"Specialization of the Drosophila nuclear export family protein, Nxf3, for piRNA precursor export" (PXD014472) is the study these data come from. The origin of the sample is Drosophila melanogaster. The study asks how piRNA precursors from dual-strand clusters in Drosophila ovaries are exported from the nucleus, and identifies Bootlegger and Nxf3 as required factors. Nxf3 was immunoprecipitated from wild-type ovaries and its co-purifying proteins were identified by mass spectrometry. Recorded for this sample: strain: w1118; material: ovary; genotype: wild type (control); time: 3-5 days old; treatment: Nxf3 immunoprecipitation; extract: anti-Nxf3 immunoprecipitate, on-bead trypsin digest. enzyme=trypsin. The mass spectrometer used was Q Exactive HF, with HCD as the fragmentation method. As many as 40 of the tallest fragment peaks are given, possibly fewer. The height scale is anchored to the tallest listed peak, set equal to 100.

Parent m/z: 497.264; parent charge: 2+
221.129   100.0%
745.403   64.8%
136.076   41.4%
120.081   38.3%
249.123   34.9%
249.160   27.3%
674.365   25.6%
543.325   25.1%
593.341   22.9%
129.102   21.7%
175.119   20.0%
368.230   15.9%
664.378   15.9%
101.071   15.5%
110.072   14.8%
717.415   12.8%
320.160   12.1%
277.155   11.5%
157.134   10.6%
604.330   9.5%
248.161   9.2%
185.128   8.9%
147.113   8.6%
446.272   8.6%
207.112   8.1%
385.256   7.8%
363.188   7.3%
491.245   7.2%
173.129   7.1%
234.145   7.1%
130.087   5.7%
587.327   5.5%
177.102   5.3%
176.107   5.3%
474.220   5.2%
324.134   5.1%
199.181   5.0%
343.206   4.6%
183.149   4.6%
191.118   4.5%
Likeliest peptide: TFAMGTPIR - high
PTMs: none; Elemental formula: C44H72N12O12S; Matched intensity: 51%; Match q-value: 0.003; Neutral mass: 992.513 Da; Specificity: one end was not made by the enzyme; Residues whose order the peaks leave open: T1-F2, G5-T6, P7-I8
Peak assignments:
120.081  immonium F
175.119  y(1)
221.129  a(2)
249.123  b(2)
320.160  b(3)
368.230  y(3)-NH3
385.256  y(3)
543.325  y(5)
674.365  y(6)
745.403  y(7)